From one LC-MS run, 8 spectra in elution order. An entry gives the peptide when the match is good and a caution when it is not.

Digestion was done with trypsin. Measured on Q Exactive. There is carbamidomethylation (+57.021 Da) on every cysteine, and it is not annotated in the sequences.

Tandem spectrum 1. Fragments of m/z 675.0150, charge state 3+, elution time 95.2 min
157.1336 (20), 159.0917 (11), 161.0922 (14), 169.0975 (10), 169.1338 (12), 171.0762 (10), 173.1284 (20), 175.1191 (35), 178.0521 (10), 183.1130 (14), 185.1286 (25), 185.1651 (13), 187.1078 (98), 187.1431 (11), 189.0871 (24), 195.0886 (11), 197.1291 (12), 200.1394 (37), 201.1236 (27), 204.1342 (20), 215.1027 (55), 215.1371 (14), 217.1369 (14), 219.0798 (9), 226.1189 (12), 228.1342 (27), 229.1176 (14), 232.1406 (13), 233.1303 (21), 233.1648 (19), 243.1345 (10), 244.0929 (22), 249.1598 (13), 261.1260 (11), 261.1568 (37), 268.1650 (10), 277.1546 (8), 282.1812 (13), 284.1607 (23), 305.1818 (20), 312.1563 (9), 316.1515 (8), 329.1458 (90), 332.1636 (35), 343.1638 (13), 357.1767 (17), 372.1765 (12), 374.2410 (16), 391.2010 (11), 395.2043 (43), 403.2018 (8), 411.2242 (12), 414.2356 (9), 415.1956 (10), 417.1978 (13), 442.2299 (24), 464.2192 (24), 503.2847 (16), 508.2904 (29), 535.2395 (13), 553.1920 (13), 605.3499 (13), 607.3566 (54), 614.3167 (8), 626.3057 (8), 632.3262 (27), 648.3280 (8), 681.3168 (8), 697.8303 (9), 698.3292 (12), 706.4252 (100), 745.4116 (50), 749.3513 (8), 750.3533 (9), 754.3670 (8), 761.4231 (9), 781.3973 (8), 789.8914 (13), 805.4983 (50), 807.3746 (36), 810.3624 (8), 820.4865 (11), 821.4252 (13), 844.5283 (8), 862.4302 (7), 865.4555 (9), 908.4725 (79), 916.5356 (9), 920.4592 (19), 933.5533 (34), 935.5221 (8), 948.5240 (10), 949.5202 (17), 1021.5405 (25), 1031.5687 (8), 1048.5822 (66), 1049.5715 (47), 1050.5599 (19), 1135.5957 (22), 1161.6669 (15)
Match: LAM[Oxidation]IAISGM[Oxidation]THHYFLTGK
Estimated confidence: weak
Assigned peaks: 157.1336 -> a2, 185.1286 -> b2, 187.1078 -> y2-NH3, 201.1236 -> y4-NH3++, 204.1342 -> y2, 268.1650 -> b3-CH4SO, 305.1818 -> y3, 332.1636 -> b3, 697.8303 -> y12++, 698.3292 -> y12++ 13C, 754.3670 -> y13++, 789.8914 -> y14++, 865.4555 -> y7, 920.4592 -> b9

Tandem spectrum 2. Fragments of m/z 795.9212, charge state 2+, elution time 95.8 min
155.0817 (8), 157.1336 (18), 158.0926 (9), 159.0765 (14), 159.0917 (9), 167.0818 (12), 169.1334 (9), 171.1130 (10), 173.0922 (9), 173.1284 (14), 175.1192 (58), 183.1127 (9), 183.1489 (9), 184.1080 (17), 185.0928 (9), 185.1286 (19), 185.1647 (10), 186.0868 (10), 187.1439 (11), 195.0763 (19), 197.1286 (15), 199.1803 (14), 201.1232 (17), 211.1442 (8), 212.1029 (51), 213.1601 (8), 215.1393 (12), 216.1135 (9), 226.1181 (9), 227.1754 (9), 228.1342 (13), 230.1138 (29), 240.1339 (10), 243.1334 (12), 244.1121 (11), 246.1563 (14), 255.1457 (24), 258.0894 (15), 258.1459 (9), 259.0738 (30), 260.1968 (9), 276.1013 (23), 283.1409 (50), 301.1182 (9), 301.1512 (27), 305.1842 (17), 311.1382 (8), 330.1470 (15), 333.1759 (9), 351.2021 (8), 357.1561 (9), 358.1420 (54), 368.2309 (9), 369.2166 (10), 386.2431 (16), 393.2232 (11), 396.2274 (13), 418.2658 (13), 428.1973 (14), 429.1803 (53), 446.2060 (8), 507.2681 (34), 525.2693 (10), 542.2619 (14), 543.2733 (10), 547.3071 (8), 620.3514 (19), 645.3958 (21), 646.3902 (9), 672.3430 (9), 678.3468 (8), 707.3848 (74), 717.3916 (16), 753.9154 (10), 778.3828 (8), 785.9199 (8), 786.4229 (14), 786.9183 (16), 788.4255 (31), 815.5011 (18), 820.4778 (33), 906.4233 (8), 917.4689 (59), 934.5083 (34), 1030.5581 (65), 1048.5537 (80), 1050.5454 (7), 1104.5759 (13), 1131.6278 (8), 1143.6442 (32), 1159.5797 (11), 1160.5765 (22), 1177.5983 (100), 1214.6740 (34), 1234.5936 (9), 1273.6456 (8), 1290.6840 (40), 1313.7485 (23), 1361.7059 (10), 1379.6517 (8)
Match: QM[Oxidation]VALIEATQLAER with an M+2 precursor
Estimated confidence: strong
Monoisotopic mass: 1587.8290 Da
Residues the ladder does not order: Q1-M2, T9-E13
Assigned peaks: 158.0926 -> y1-NH3, 175.1192 -> y1, 212.1029 -> b2-CH4SO, 258.0894 -> b2-H2O, 259.0738 -> b2-NH3, 276.1013 -> b2, 283.1409 -> internal ATQ-H2O, 301.1512 -> internal ATQ, 357.1561 -> b3-H2O, 358.1420 -> b3-NH3, 428.1973 -> b4-H2O, 429.1803 -> b4-NH3, 446.2060 -> b4, 507.2681 -> y9-NH3++, 542.2619 -> b5-NH3, 717.3916 -> y6, 785.9199 -> precursor-H2O++, 786.4229 -> precursor-H2O++ 13C, 786.9183 -> precursor-H2O++ 13C2, 788.4255 -> y7, 917.4689 -> y8, 1030.5581 -> y9, 1143.6442 -> y10, 1214.6740 -> y11, 1313.7485 -> y12

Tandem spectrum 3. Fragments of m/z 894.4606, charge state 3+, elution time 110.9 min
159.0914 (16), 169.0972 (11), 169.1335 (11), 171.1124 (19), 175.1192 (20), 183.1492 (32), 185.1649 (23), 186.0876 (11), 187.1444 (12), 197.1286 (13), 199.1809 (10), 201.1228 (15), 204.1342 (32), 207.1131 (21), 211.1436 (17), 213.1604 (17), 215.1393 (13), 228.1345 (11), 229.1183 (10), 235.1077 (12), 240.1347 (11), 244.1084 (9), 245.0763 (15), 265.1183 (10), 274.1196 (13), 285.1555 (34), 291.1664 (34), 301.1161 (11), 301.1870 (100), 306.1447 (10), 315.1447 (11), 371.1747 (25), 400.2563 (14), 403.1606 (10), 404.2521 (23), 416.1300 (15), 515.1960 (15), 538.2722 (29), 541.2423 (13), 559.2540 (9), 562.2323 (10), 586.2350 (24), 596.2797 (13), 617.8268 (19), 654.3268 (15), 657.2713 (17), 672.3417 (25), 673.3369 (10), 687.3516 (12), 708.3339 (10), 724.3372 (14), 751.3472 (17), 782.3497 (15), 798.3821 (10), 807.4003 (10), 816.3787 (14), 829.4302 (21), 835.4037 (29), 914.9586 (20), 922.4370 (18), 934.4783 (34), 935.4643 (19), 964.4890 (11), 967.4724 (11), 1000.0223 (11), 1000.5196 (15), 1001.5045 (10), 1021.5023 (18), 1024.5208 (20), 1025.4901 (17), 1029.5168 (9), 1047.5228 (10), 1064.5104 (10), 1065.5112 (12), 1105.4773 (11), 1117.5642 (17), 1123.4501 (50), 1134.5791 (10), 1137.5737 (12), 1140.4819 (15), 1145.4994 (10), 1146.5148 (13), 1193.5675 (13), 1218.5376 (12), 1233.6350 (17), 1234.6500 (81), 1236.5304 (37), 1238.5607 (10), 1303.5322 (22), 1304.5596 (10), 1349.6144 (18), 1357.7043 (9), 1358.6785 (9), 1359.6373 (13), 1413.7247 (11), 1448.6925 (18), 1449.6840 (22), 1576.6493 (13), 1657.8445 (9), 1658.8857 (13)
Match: VGQFSFAIGNPFGQDHTLTSGIISGK with an M+3 precursor
Estimated confidence: moderate
Assigned peaks: 204.1342 -> y2, 285.1555 -> b3, 291.1664 -> y3, 404.2521 -> y4, 829.4302 -> y16++, 914.9586 -> y18++, 1021.5023 -> b10, 1413.7247 -> y14, 1657.8445 -> y16

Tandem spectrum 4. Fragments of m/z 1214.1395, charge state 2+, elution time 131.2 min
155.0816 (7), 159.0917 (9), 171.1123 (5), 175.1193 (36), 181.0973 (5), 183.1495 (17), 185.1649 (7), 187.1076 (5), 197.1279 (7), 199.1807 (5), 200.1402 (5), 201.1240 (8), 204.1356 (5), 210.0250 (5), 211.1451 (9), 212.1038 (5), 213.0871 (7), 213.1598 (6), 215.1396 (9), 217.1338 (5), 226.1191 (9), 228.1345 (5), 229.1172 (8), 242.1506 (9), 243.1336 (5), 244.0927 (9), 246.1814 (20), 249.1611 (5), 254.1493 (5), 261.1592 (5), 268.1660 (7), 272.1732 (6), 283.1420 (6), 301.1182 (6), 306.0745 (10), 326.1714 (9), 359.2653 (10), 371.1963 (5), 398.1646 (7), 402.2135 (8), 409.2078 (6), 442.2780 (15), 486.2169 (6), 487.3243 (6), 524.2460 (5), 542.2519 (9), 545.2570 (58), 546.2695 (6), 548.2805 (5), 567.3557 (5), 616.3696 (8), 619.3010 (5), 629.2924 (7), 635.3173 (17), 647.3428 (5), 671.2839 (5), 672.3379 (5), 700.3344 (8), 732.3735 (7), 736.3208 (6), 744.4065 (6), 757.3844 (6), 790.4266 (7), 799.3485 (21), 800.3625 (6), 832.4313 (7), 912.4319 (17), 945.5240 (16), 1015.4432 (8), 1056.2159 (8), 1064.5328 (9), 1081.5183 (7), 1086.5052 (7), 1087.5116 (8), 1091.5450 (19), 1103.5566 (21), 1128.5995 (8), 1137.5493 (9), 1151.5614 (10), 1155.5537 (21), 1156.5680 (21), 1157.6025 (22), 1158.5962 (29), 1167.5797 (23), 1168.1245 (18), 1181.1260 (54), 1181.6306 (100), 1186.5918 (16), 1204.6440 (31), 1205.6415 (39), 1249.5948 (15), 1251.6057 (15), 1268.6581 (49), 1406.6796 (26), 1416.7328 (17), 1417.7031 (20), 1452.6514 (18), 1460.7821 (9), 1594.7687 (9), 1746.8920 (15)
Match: M[Oxidation]RLTQGAFSFLPDLTDEQIVK with an M+2 precursor
Estimated confidence: strong
Monoisotopic mass: 2424.2359 Da
Residues the ladder does not order: M1-F10, P12-D13, T15-D16, V20-K21
Assigned peaks: 246.1814 -> y2, 359.2653 -> y3, 487.3243 -> y4, 616.3696 -> y5, 832.4313 -> y7, 945.5240 -> y8, 1137.5493 -> b10-H2O, 1155.5537 -> b10, 1157.6025 -> y10, 1158.5962 -> y10 13C, 1181.1260 -> precursor-CH4SO++, 1181.6306 -> precursor-CH4SO++ 13C, 1204.6440 -> b11-CH4SO, 1205.6415 -> b11-CH4SO 13C, 1251.6057 -> b11-NH3, 1268.6581 -> b11, 1416.7328 -> b13-CH4SO

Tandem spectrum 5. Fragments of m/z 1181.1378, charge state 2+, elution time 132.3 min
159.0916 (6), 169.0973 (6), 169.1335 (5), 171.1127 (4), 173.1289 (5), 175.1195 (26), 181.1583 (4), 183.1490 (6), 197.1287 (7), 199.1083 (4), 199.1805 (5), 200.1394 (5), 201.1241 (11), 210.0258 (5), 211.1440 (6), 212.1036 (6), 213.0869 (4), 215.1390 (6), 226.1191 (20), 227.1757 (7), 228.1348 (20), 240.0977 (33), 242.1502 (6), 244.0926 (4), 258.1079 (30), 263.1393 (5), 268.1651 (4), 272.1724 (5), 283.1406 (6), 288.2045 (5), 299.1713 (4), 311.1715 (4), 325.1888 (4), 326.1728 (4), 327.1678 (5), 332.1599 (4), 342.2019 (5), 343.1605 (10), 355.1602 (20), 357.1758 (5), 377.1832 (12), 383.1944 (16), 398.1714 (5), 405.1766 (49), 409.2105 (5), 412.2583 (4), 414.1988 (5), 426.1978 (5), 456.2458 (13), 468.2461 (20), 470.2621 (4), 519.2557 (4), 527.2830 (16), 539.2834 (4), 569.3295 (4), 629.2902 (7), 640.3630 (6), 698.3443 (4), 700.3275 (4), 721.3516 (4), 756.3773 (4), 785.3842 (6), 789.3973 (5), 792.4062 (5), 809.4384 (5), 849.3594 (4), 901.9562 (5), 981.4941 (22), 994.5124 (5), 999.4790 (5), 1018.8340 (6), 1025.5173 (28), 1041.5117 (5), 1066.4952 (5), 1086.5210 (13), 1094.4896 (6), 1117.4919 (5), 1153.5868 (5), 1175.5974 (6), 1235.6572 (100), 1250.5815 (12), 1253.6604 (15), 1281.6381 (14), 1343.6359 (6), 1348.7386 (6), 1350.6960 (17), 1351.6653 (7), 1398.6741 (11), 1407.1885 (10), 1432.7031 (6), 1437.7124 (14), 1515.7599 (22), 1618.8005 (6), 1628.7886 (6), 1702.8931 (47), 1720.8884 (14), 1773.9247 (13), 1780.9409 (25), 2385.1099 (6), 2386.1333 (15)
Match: LLDAGVAPQEIPLPHEFLMNR with an M+1 precursor
Estimated confidence: weak
Assigned peaks: 175.1195 -> y1, 199.1805 -> a2, 227.1757 -> b2, 228.1348 -> internal AGV, 244.0926 -> internal DAG, 268.1651 -> internal VAP, 299.1713 -> internal AGVA, 325.1888 -> internal GVAP, 342.2019 -> b3, 343.1605 -> internal DAGV, 355.1602 -> internal PQE, 357.1758 -> internal LDAG, 426.1978 -> internal APQE, 468.2461 -> internal PQEI, 470.2621 -> b5, 569.3295 -> b6, 640.3630 -> b7, 994.5124 -> b10, 1253.6604 -> y10, 1702.8931 -> y14-H2O, 1720.8884 -> y14, 1773.9247 -> y15-H2O

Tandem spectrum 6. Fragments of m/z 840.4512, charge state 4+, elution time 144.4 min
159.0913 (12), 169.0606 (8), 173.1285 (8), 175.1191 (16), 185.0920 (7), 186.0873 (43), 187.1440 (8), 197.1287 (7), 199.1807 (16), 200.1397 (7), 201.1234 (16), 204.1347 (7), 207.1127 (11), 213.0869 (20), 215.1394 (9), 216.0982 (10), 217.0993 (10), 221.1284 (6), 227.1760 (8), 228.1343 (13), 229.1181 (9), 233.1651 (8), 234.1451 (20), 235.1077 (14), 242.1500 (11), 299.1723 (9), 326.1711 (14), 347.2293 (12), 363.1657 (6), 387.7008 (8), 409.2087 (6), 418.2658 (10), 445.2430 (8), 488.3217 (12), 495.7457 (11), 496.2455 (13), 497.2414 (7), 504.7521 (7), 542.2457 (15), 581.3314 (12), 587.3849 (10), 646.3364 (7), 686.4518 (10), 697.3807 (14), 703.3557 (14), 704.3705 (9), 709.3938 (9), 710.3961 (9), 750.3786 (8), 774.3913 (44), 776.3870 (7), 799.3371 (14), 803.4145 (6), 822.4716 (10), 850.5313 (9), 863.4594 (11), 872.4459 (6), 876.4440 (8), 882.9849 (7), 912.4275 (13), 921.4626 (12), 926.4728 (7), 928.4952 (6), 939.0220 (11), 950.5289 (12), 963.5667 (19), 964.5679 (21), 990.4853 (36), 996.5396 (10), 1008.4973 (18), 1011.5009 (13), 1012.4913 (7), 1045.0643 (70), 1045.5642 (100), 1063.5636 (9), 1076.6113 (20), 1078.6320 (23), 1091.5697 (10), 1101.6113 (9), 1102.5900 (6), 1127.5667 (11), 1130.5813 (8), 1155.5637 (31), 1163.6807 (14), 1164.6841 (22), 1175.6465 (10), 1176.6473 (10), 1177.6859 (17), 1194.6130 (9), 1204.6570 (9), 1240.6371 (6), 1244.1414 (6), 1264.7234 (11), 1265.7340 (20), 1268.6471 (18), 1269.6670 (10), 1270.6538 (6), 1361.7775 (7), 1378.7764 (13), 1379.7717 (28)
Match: M[Oxidation]RLTQGAFSFLPDLTDEQIVKQIQYAISK with an M+2 precursor
Estimated confidence: very strong
Monoisotopic mass: 3355.7486 Da
Residues the ladder does not order: M1-Q5, L14-I19, S28-K29
Assigned peaks: 201.1234 -> y4-NH3++, 234.1451 -> y2, 326.1711 -> internal LPD, 347.2293 -> y3, 363.1657 -> internal QYA, 387.7008 -> b7++, 418.2658 -> y4, 445.2430 -> internal SFLP, 495.7457 -> b9-H2O++, 496.2455 -> b9-H2O++ 13C, 504.7521 -> b9++, 542.2457 -> internal PDLTD, 581.3314 -> y5, 646.3364 -> b5, 703.3557 -> b6, 709.3938 -> y6, 710.3961 -> b7-CH4SO, 774.3913 -> b7, 822.4716 -> y7, 921.4626 -> b8, 939.0220 -> y16++, 950.5289 -> y8, 990.4853 -> b9-H2O, 996.5396 -> y17++, 1008.4973 -> b9, 1045.0643 -> y18++, 1045.5642 -> y18++ 13C, 1078.6320 -> y9, 1091.5697 -> b10-CH4SO, 1101.6113 -> y19++, 1127.5667 -> a10, 1155.5637 -> b10, 1177.6859 -> y10, 1204.6570 -> b11-CH4SO, 1268.6471 -> b11

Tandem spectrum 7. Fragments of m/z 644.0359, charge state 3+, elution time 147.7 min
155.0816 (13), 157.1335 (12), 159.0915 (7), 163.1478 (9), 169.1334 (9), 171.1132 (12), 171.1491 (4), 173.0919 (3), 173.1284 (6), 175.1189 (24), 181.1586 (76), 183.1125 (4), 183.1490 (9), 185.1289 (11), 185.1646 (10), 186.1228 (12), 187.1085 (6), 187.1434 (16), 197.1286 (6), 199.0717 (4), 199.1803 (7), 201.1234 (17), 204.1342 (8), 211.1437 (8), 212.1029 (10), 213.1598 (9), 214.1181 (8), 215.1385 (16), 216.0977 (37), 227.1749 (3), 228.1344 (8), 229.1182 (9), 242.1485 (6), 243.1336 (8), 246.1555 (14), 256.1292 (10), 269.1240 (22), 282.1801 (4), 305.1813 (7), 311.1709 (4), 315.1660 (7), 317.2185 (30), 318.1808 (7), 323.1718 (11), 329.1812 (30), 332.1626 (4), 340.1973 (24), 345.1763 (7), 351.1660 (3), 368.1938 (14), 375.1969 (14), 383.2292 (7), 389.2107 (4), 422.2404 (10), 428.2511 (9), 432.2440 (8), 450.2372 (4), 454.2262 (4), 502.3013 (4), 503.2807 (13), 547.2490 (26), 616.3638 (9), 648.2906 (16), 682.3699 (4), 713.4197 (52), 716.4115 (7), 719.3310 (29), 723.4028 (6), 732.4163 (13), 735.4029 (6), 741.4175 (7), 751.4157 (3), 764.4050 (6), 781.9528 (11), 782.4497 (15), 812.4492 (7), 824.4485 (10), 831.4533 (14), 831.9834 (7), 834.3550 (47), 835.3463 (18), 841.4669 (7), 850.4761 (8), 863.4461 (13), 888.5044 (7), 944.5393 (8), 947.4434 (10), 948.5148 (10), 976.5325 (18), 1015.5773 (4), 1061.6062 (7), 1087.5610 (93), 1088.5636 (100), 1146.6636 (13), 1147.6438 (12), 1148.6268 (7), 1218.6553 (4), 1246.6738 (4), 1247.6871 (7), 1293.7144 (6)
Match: not identified

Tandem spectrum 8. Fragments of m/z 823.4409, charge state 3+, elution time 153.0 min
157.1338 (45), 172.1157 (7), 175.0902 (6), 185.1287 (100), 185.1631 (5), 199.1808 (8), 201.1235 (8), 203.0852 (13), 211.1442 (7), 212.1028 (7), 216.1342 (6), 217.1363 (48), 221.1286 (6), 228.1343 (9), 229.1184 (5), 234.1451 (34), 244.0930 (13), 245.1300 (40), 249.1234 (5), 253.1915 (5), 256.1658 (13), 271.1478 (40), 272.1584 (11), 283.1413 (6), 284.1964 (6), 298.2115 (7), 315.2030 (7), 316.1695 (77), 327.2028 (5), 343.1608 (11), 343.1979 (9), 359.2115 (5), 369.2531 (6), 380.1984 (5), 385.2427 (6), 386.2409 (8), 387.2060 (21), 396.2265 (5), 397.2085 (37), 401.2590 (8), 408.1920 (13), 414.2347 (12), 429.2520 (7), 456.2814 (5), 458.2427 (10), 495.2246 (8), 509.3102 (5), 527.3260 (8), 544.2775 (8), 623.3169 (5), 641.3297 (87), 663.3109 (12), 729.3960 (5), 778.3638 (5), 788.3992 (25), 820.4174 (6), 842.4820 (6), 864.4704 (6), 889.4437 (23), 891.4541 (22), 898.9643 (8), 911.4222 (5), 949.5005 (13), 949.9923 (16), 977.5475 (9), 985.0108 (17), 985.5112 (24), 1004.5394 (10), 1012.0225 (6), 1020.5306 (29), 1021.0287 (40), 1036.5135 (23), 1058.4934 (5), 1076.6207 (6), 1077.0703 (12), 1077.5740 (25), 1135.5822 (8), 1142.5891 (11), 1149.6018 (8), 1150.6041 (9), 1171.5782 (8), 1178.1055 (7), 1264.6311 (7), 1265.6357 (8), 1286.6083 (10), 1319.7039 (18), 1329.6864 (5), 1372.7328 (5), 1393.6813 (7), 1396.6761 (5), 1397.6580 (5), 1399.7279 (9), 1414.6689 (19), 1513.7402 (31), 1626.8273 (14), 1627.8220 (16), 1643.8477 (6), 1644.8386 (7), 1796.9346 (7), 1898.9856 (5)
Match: IAMLAATGLIVQDLFTFPFYSK and a sodium ion in place of a proton (+21.982 Da), position not fixed by the fragments
Estimated confidence: strong
Assigned peaks: 157.1338 -> a2, 175.0902 -> internal AM-CO, 185.1287 -> b2, 203.0852 -> internal AM, 216.1342 -> y2-H2O, 217.1363 -> internal ML-CO, 221.1286 -> internal FT-CO, 228.1343 -> internal VQ, 234.1451 -> y2, 245.1300 -> internal ML, 249.1234 -> internal FT, 256.1658 -> internal LAA, 272.1584 -> internal TGL, 284.1964 -> internal GLI, 316.1695 -> b3, 343.1979 -> internal ATGL, 385.2427 -> internal TGLI, 387.2060 -> internal AMLA, 397.2085 -> y3, 401.2590 -> a4, 408.1920 -> internal PFY, 429.2520 -> b4, 495.2246 -> internal PFYS, 544.2775 -> y4, 623.3169 -> y5-H2O, 641.3297 -> y5, 729.3960 -> b8, 788.3992 -> y6, 842.4820 -> b9, 889.4437 -> y7, 898.9643 -> y15++, 985.0108 -> y17++, 985.5112 -> y17++ 13C, 1012.0225 -> y18-NH3++, 1020.5306 -> y18++, 1021.0287 -> y18++ 13C, 1036.5135 -> y8, 1077.0703 -> y19++, 1077.5740 -> y19++ 13C, 1142.5891 -> y20++, 1149.6018 -> y9, 1150.6041 -> y9 13C, 1178.1055 -> y21++, 1286.6083 -> y10, 1319.7039 -> b13, 1414.6689 -> y11, 1513.7402 -> y12, 1626.8273 -> y13, 1627.8220 -> y13 13C, 1796.9346 -> y15